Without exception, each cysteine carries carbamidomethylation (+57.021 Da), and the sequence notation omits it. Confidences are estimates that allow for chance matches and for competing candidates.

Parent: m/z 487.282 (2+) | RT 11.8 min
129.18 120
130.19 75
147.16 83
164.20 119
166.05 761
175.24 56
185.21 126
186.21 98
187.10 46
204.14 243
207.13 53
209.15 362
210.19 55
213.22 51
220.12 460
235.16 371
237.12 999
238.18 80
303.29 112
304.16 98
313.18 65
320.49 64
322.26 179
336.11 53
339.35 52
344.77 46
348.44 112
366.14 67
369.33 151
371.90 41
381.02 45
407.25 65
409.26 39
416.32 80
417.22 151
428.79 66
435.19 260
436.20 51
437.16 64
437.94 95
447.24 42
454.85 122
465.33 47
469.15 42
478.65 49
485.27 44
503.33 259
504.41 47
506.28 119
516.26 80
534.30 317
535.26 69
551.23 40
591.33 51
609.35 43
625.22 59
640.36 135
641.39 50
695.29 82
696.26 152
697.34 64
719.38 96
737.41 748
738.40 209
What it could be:
1. VHPHSLVGK (confident)
PTMs: none; Elemental formula: C44H72N14O11; Monoisotopic mass: 972.5505 Da; Intensity explained: 42%; Backbone bonds with an ion: 8 of 8; Neutral mass: 972.549 Da
Fragment ions: 147.16 = y1+, 204.14 = y2+, 303.29 = y3+, 416.32 = y4+, 503.33 = y5+, 640.36 = y6+, 737.41 = y7+, 369.33 = y7++, 437.94 = y8++, 237.12 = b2+, 129.18 = y1-H2O+, 485.27 = y5-H2O+, 719.38 = y7-H2O+, 209.15 = a2+, 504.41 = y5+ 13C, 641.39 = y6+ 13C, 738.40 = y7+ 13C

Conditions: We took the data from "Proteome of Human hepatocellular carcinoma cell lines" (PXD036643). Sample: Homo sapiens. Recorded for this sample: run type: fraction series; strain: HCCLM3; material: cultured cells; health: hepatocellular carcinoma; medium: DMEM with 10% fetal bovine serum; extract: whole-cell lysate tryptic peptides, high-pH reversed-phase fractionated; fraction: 4. The proteins had been digested by trypsin. MS/MS on Q Exactive HF, fragmentation by HCD. The fragment scans are low resolution (about ±0.5 m/z).